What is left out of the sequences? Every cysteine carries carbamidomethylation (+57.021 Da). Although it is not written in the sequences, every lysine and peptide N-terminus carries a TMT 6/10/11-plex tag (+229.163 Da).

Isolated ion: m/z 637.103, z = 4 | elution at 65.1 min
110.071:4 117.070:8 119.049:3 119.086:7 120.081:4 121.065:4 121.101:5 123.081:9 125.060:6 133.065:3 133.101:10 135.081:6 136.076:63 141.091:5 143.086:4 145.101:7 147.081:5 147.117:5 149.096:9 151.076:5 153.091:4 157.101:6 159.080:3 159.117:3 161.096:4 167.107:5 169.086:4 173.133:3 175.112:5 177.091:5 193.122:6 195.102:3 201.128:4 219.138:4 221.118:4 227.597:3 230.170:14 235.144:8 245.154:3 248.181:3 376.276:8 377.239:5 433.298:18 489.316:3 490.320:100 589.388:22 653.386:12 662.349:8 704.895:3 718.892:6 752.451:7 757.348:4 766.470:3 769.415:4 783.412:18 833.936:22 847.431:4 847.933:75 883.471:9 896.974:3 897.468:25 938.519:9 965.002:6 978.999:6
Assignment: FLYLGDDRNIEEVYVGGK
Assignment confidence: secure
Mods: only the fixed ones; Chemical formula: C111[13C]8H183N25[15N]2O34; Monoisotopic mass: 2544.3630 Da; Backbone bonds with an ion: 13 of 17; From protein: Guanine deaminase (Gda, Q9R111); Precursor neutral mass: 2544.383 Da; Residues whose order the peaks leave open: G5-D6, D7-N9, V15-G16
Ions assigned: {"120.081": "F immonium", "136.076": "Y immonium", "230.170": "intact tag", "376.276": "y1", "377.239": "b1", "433.298": "y2", "490.320": "b2", "589.388": "y4", "653.386": "b3", "662.349": "b9++", "718.892": "b10++", "752.451": "y5", "766.470": "b4", "783.412": "b11++", "847.933": "b12++", "897.468": "b13++", "938.519": "b6", "978.999": "b14++"}

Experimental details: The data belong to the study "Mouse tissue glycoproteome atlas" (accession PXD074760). Species of origin: Mus musculus. RIPA lysis, acetone precipitation, reduction/alkylation, trypsin digestion, TMT11plex labelling per tissue (5 male, 5 female, pooled reference), ZIC-HILIC glycopeptide enrichment; nanoLC on Aurora column, Orbitrap Exploris 240, positive DDA, stepped HCD for glycopeptides. The peptides result from digestion with trypsin. The instrument was Orbitrap Exploris 240, and the fragmentation method was HCD.